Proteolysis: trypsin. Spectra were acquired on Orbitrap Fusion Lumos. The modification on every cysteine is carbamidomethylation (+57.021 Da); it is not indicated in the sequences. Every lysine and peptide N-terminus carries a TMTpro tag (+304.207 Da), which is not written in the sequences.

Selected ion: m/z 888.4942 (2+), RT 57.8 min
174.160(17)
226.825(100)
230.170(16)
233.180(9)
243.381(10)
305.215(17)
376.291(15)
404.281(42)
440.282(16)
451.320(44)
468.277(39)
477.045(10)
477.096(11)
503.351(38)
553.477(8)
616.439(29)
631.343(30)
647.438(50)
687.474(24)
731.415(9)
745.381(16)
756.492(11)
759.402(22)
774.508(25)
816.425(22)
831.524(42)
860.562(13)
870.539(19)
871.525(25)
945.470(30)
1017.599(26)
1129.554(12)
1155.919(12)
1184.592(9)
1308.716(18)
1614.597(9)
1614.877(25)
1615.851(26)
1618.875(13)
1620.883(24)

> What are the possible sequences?
YYQGT[+27.9949]PSPVK [high]

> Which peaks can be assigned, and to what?
305.215 = whole tag | 440.282 = a_1 | 451.320 = y_1 | 468.277 = b_1 | 631.343 = b_2 | 647.438 = y_3 | 731.415 = a_3 | 759.402 = b_3 | 816.425 = b_4 | 831.524 = y_5 | 945.470 = b_5 | 1017.599 = y_7 | 1129.554 = b_7 | 1308.716 = y_9